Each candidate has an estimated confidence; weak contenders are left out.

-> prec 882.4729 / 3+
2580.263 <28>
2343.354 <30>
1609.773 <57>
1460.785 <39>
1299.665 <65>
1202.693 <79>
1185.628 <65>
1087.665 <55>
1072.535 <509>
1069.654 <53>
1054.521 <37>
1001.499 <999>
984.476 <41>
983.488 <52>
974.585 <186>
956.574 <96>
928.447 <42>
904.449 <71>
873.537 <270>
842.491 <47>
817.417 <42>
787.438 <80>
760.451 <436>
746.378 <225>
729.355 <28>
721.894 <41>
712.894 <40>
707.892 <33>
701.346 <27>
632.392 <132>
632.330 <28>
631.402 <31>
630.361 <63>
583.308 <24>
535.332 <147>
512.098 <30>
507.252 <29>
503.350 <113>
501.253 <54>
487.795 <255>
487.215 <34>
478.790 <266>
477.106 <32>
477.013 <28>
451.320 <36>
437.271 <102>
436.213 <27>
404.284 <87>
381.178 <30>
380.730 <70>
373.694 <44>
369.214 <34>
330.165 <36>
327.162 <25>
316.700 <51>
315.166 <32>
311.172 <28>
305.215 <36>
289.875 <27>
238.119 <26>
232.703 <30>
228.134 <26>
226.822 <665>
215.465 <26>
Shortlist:
1. [+304.2071]-VVEQITLDGSNIAPSAPAAASSSR (near certain)
Modifications: a TMTpro tag on the N-terminus | Formula: C106[13C]7H190N30[15N]2O40 | Monoisotopic mass: 2644.3993 Da | Matched intensity: 62% | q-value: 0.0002 | Protein: Uncharacterized protein (Bd0082, Q6MRJ7) | Stretches of unproven order: G9-S10, P17-A19, S21-R24
Fragment annotation:
  436.213 y4
  507.252 y5
  746.378 y8
  373.694 y8^2
  817.417 y9
  904.449 y10
  1001.499 y11
  501.253 y11^2
  1072.535 y12
  1185.628 y13
  1299.665 y14
  404.284 b1
  503.350 b2
  632.392 b3
  760.451 b4
  873.537 b5
  974.585 b6
  1087.665 b7
  1202.693 b8
  1460.785 b11
  729.355 y8-17
  983.488 y11-18
  984.476 y11-17
  1054.521 y12-18
  956.574 b6-18
  1069.654 b7-18
  228.134 int(NI)
  311.172 int(APAA)
  315.166 int(SNI)
  330.165 int(TLD)
  369.214 int(IAPS)
  305.215 tag ion

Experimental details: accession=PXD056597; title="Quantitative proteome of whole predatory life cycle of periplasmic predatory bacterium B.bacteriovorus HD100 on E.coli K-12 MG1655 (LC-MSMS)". The sample originates from Bdellovibrio bacteriovorus HD100. Recorded for this sample: strain: HD100 and K-12 MG1655; material: cell pellet; genotype: wild type; medium: Ca/HEPES buffer. The peptides come from proteins digested with trypsin. Measurements were performed with Orbitrap Fusion Lumos as the instrument.